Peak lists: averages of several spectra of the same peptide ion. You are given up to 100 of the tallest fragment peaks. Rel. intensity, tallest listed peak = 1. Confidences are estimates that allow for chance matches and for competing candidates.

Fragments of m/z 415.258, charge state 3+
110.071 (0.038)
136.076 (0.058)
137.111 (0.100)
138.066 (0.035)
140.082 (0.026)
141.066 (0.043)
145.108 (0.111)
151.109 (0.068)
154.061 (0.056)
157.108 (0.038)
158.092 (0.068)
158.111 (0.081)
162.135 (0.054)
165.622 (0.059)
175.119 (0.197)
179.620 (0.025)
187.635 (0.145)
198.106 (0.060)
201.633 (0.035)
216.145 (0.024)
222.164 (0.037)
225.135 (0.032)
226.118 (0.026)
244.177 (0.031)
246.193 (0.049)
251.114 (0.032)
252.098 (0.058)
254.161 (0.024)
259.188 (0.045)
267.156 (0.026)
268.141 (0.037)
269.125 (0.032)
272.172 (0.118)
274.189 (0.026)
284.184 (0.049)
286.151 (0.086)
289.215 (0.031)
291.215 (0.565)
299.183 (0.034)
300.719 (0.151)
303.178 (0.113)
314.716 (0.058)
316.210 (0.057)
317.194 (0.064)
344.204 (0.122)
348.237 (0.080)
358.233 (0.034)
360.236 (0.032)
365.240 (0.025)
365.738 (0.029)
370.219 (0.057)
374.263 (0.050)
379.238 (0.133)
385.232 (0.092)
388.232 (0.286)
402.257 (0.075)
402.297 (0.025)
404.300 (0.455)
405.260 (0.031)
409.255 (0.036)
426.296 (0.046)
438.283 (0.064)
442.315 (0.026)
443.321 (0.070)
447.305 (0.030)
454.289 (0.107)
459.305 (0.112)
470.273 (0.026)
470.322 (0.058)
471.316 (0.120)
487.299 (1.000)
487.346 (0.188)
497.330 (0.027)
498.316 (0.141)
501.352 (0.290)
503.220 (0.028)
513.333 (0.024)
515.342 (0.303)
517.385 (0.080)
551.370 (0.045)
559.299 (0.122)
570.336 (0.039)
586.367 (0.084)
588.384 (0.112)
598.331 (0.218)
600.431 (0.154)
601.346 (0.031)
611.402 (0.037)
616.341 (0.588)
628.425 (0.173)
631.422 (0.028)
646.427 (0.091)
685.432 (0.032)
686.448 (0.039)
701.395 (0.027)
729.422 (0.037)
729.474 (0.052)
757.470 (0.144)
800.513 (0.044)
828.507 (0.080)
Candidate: (+144.10)-RTLIEAIQR (0.99)
Modified residues: an iTRAQ 4-plex tag on the N-terminus
Theoretical neutral mass: 1242.7530 Da
Matched intensity: 46%
Bond coverage: 8 of 8
Order not shown by the fragments: none
Peak labels:
m/z 175.119: y1
m/z 303.178: y2
m/z 487.299: y4
m/z 616.341: y5
m/z 729.422: y6
m/z 151.109: b1++
m/z 402.257: b2
m/z 201.633: b2++
m/z 515.342: b3
m/z 628.425: b4
m/z 314.716: b4++
m/z 757.470: b5
m/z 379.238: b5++
m/z 828.507: b6
m/z 157.108: y1-H2O
m/z 158.092: y1-NH3
m/z 286.151: y2-NH3
m/z 470.273: y4-NH3
m/z 598.331: y5-H2O
m/z 385.232: b2-NH3
m/z 497.330: b3-H2O
m/z 498.316: b3-NH3
m/z 611.402: b4-NH3
m/z 374.263: a2
m/z 487.346: a3
m/z 600.431: a4
m/z 729.474: a5
m/z 800.513: a6
m/z 409.255: precursor-H2O+++
m/z 145.108: cleaved tag

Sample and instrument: Organism of origin: Plasmodium falciparum. Precursors were fragmented using HCD.